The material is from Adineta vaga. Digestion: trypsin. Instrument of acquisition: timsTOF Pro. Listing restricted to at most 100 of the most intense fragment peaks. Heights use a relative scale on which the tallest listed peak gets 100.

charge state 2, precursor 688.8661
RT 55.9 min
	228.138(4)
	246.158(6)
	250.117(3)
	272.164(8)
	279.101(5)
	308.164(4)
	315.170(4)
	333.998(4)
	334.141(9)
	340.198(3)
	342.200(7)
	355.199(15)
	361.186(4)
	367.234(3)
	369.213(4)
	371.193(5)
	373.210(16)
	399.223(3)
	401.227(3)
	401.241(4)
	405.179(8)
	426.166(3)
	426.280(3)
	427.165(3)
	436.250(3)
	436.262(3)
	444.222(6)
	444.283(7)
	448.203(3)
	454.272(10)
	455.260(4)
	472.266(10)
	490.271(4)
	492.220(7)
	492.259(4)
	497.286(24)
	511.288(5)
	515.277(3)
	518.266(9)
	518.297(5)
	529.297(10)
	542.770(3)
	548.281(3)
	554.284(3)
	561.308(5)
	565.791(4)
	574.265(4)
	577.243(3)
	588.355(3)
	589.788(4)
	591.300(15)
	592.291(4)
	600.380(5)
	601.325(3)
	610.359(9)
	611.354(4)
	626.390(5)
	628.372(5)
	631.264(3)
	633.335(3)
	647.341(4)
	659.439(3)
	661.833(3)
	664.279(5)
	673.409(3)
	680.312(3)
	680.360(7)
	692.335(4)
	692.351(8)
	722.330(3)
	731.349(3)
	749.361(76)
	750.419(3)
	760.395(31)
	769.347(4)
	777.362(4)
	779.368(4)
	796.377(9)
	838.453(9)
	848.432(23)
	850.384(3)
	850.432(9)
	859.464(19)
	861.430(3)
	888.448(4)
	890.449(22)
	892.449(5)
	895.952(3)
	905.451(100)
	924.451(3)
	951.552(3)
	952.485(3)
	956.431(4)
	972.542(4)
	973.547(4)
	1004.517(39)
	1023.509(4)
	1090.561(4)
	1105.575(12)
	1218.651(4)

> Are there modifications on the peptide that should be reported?
No, none to report.

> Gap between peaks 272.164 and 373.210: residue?
The gap is 101.046, which matches threonine (T), residue mass 101.048.

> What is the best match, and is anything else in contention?
SALTVGVGTVMDAR
Conf.: firm, 99%

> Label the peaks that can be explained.
y2 at 246.16, b3 at 272.16, int. GVGT at 315.17, b4-H2O at 355.20, y3 at 361.19, b4 at 373.21, y9-H2O 2+ at 444.22, b5-H2O at 454.27, y4 at 492.22, b6-H2O at 511.29, b6 at 529.30, y5-NH3 at 574.27, y5 at 591.30, y12-NH3 2+ at 601.33, b7-H2O at 610.36, b7 at 628.37, prec-NH3 2+ at 680.36, y6 at 692.34, y7-H2O at 731.35, y7 at 749.36, y8 at 848.43, y9 at 905.45, y10 at 1004.52, y11 at 1105.58, y12 at 1218.65

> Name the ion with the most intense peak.
The ion observed at m/z 905.451 is y9. It represents the last 9 residues (GVGTVMDAR), charge 1+.

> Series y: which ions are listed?
y2, y3, y4, y5, y6, y7, y8, y9, y10, y11 and y12.

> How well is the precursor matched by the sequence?
Error in ppm: +3.4 (calculated m/z 688.8638).